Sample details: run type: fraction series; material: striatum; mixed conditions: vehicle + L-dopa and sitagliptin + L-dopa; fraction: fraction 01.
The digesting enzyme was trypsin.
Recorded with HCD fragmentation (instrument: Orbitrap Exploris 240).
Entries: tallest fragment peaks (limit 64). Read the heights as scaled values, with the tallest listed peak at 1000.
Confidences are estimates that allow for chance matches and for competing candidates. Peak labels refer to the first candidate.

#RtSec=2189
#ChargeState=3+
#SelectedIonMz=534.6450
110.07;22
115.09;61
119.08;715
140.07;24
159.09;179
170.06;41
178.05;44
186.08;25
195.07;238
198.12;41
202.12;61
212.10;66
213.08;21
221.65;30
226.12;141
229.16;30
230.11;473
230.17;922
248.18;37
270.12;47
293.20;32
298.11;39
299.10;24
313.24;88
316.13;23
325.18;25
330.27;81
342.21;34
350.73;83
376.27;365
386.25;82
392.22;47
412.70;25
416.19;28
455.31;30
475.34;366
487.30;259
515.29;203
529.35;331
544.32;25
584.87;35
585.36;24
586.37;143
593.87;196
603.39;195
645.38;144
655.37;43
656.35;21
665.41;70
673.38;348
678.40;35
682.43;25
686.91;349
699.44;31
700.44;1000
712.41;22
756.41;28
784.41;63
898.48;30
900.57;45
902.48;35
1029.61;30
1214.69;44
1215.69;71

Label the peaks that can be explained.
y1+: 376.27
y2+: 475.34
y3+: 603.39
y4+: 700.44
y4++: 350.73
y5++: 529.35
y6++: 593.87
y7++: 686.91
b2+: 230.11
b3+: 416.19
b5+: 902.48
y3-NH3+: 586.37
y4-H2O+: 682.43
y4-NH3++: 342.21
y6-H2O++: 584.87
y6-NH3++: 585.36
y7-NH3++: 678.40
b2-H2O+: 212.10
b2-NH3+: 213.08
a2+: 202.12
int(PQ-CO): 198.12
int(PQ): 226.12
int(WE-H2O): 298.11
int(WE): 316.13
int(PQV): 325.18
int(K(tmt)P): 455.31
int(EK(tmt)): 487.30
int(WEK(tmt)-H2O): 655.37
int(WEK(tmt)): 673.38
int(EK(tmt)PQ): 712.41
immonium W: 159.09
tag ion: 230.17

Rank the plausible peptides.
TQWEK(tmt)PQVK(tmt)
Probability: 99%

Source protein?
Ryanodine receptor 2 (Ryr2, E9Q401), residues 4157 to 4165; it is shared, with other genes numbering 1.